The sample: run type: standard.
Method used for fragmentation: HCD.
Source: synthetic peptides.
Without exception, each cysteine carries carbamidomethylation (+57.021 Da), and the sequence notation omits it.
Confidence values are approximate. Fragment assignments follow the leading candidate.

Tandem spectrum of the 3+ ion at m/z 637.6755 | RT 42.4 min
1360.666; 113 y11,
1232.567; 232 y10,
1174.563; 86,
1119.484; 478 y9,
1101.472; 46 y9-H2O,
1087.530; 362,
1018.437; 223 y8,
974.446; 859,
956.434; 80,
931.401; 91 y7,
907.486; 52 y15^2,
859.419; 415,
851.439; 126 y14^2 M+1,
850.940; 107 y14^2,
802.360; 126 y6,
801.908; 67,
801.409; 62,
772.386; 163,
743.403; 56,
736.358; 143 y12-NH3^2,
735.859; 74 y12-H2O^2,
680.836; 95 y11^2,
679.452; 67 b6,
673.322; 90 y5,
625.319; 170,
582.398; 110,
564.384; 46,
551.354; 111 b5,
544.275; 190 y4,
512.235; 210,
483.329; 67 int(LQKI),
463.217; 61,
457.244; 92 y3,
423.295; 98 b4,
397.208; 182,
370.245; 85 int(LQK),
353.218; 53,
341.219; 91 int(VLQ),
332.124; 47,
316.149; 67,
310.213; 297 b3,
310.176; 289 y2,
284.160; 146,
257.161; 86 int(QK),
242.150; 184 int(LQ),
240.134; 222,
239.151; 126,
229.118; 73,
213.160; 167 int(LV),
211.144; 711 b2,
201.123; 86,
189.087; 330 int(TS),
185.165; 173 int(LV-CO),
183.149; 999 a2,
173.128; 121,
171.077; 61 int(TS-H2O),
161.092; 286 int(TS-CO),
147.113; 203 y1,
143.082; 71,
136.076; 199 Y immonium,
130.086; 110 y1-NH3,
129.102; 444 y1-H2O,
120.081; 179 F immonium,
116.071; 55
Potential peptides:
#1 PLVLQKITSEEESFYK | 0.99
Mods: none; Error: +0.5 ppm; Intensity explained: 65%; Residues whose order the peaks leave open: none